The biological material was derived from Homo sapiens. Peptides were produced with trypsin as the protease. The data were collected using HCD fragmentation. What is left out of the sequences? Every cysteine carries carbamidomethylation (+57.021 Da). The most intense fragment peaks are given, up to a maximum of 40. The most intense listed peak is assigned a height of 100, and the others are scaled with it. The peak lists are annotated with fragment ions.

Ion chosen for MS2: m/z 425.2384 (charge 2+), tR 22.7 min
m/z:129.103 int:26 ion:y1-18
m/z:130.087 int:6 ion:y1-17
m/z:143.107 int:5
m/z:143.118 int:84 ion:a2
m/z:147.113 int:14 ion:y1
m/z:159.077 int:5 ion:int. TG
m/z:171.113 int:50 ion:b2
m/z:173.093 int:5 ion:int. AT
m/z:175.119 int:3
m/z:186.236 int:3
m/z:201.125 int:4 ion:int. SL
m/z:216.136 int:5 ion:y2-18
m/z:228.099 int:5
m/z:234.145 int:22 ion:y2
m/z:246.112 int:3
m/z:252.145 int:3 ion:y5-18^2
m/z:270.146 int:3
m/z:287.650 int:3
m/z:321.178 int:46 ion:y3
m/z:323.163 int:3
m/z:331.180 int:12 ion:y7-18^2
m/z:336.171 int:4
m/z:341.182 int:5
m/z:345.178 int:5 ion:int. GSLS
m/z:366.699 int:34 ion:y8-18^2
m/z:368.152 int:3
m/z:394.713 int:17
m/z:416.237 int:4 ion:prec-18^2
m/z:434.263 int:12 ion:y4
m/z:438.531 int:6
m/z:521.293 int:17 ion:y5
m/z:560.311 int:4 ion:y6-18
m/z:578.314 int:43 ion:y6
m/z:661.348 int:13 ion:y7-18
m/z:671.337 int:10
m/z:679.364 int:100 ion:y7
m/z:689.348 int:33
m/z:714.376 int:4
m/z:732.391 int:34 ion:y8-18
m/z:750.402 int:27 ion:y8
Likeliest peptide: VATGSLSSK
Chance of being right: 99%
PTMs: none; Chemical formula: C35H64N10O14; Bond coverage: 8 of 8; Taxon: Homo sapiens